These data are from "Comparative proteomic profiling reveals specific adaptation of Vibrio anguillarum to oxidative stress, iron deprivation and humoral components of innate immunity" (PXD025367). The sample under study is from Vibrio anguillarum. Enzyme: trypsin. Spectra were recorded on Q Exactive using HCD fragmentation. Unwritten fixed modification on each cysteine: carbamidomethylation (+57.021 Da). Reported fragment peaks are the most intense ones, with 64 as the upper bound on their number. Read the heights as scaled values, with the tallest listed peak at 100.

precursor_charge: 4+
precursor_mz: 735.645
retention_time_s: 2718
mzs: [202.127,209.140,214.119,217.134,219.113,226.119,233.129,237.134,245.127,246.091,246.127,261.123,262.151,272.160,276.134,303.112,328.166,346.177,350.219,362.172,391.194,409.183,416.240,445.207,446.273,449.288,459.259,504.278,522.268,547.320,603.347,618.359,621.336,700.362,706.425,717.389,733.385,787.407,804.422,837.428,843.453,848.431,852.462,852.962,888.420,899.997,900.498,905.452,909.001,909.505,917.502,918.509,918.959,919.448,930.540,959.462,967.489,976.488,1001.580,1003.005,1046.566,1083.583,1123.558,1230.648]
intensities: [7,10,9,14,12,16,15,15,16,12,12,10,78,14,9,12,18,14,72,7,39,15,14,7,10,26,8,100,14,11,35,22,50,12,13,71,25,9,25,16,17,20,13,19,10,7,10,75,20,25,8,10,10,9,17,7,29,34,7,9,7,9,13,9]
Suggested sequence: IVHVGDIPVANDKPFTLFAGMNVLESR (high, 99%)
Formula: C133H211N35O38S | Share of listed intensity explained: 74% | Cleavages seen: 17 of 26 | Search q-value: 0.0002 | Protein: 2-dehydro-3-deoxyphosphooctonate aldolase (kdsA, A0AAW4AWW9) | Order not shown by the fragments: I1-H3, G5-D6, I7-P8, N11-D12, K13-T16, S26-R27
Peak annotations: 209.140 is int. VH-28 | 214.119 is int. NV | 219.113 is int. FA | 237.134 is int. VH | 245.127 is y2-17 | 246.091 is int. MN | 262.151 is y2 | 276.134 is int. FAG | 303.112 is int. GMN | 328.166 is int. PFT-18 | 346.177 is int. PFT | 350.219 is b3 | 391.194 is y3 | 409.183 is int. HVGD | 416.240 is b8(2+) | 449.288 is b4 | 459.259 is int. PFTL | 504.278 is y4 | 603.347 is y5 | 621.336 is b6 | 700.362 is y6-17 | 717.389 is y6 | 843.453 is b16-18(2+) | 848.431 is y7 | 852.462 is b16(2+) | 852.962 is b16(2+) iso1 | 888.420 is y8-17 | 899.997 is b17-18(2+) | 900.498 is b17-18(2+) iso1 | 905.452 is y8 | 909.001 is b17(2+) | 909.505 is b17(2+) iso1 | 930.540 is b9 | 959.462 is y9-17 | 976.488 is y9 | 1001.580 is b10 | 1046.566 is b20(2+) | 1123.558 is y10 | 1230.648 is b12